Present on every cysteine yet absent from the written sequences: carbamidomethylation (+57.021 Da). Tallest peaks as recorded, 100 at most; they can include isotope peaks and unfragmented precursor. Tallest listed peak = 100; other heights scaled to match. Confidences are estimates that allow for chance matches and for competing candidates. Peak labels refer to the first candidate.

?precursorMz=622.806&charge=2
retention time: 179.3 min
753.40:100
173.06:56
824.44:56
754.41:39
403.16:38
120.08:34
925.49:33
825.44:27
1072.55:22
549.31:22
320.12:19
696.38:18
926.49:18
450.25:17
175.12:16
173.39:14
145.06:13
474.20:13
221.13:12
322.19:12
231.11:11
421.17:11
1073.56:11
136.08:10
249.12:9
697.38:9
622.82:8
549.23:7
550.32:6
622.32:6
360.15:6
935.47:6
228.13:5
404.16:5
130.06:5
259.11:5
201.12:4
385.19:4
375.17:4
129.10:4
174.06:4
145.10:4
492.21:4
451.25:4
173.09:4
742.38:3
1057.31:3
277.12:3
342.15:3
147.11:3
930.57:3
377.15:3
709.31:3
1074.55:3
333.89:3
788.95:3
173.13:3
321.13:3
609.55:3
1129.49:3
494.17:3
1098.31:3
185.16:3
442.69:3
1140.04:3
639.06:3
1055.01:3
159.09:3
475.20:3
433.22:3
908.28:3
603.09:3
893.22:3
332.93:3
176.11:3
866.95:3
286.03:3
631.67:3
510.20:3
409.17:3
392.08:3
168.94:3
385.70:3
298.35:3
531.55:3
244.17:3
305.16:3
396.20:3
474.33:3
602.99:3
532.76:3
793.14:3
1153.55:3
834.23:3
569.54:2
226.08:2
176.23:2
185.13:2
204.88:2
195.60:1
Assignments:
753.40,y_6
173.06,b_1
824.44,y_7
754.41,y_6 M+1
403.16,b_3-H2O
120.08,imm(F)
925.49,y_8
825.44,y_7 M+1
1072.55,y_9
549.31,y_4
320.12,b_2
696.38,y_5
926.49,y_8 M+1
450.25,y_3
175.12,y_1
145.06,a_1
474.20,b_4-H2O
221.13,int(FT-CO)
322.19,y_2
231.11,int(FT-H2O)
421.17,b_3
1073.56,y_9 M+1
249.12,int(FT)
697.38,y_5 M+1
549.23,b_5
550.32,y_4 M+1
228.13,int(VQ)
404.16,b_3-H2O M+1
145.10,int(TA-CO)
492.21,b_4
451.25,y_3 M+1
173.09,int(TA)
321.13,b_2 M+1
475.20,b_4-H2O M+1
433.22,y_3-NH3
305.16,y_2-NH3
Interpretation: [Carbamyl]-EFTAGFVQFR [very likely]
PTMs: carbamylation on the N-terminus; Molecular formula: C58H81N15O16; Monoisotopic mass: 1243.5986 Da; Matched intensity: 75%; Cleavages seen: 9 of 9; Neutral mass: 1243.597 Da; Stretches of unproven order: none

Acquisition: Experimental condition: organism: human gut microbiota; material: fecal microbes (stool). The proteins had been digested by trypsin. Instrument and fragmentation method: Orbitrap Fusion, HCD.